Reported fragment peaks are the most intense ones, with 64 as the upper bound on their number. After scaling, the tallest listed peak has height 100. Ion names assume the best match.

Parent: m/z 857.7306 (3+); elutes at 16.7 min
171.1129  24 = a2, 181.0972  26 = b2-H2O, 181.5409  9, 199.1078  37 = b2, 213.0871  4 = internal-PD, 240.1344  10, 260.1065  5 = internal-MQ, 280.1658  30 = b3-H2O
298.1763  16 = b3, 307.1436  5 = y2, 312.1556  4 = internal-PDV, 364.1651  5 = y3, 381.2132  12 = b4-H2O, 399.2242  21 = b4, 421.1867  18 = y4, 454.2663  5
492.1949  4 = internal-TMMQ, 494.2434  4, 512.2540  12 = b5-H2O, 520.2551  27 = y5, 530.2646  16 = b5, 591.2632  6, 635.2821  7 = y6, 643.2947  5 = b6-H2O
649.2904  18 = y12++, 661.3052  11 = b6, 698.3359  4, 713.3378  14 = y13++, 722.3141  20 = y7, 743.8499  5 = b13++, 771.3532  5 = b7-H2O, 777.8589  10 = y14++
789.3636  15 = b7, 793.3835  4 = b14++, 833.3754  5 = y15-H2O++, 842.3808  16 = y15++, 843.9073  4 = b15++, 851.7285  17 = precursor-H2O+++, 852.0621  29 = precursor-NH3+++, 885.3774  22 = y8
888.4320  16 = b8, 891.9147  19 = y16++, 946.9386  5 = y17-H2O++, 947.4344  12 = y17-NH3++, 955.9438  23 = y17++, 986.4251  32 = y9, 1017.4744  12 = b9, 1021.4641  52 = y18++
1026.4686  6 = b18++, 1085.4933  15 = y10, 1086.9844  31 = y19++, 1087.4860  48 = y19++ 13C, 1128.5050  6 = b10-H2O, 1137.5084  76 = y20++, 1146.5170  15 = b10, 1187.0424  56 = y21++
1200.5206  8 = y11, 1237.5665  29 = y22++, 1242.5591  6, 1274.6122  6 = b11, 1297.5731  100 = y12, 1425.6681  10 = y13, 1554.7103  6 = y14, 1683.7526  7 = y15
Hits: {"PTVTMMQVEEKPDVTYSDVGGC[Carbamidomethyl]K": "99%"}
Mods: carbamidomethylation on C22
Theoretical neutral mass: 2570.1703 Da
Precursor error: -0.1 ppm
Share of listed intensity explained: 96%
Bonds covered: 21 of 22
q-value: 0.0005
Measured neutral mass: 2570.170 Da
Residues the ladder does not order: C22-K23

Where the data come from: Species sampled: Homo sapiens. In situ photo-crosslinking (SDA, UV) of HCT116 cells with a tagged proteasome subunit, followed by pull-down and crosslinking mass spectrometry to map proteasome interactions. These runs are size-exclusion fractions of enriched crosslinked peptides from the 26S proteasome, measured with a BoxCar method. Conditions of this sample: treatment: in situ SDA crosslinking with UV; fraction: SEC fraction 6. Peptides were produced with trypsin as the protease. MS used: Orbitrap Eclipse.